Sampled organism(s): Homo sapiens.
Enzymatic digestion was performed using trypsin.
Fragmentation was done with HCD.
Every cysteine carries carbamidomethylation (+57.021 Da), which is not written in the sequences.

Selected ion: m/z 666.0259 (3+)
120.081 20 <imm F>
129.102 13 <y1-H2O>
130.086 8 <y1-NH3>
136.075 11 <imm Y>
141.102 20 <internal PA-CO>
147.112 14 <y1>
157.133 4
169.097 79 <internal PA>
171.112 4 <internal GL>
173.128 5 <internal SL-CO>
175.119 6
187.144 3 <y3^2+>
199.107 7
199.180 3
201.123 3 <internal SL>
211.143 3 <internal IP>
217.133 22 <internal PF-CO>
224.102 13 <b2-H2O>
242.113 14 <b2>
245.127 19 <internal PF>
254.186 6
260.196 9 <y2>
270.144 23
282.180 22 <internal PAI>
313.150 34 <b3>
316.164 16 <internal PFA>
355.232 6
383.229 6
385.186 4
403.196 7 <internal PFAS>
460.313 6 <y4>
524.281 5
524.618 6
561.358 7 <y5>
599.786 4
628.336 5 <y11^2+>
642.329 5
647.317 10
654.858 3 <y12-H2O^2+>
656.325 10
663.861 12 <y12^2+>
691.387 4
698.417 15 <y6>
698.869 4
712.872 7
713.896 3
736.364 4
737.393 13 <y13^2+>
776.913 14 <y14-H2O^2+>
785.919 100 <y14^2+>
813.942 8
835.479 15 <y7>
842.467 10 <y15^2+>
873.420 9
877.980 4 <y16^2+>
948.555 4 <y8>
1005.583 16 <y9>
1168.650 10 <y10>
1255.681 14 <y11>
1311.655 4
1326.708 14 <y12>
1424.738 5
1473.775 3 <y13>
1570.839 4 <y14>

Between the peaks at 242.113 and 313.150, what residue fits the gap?
The separation is 71.037, consistent with alanine (A) at residue mass 71.037.

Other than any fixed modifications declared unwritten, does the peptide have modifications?
Yes. Modification list: carbamylation on the N-terminus.

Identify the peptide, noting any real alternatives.
1. [Carbamyl]-TPAIPFASYGLHHTSLLK (prob. 99%)

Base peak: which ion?
The signal at m/z 785.919 corresponds to y14^2+, namely the last 14 residues (PFASYGLHHTSLLK), charge 2+.

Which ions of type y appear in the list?
y1, y2, y3, y4, y5, y6, y7, y8, y9, y10, y11, y12, y13, y14, y15 and y16.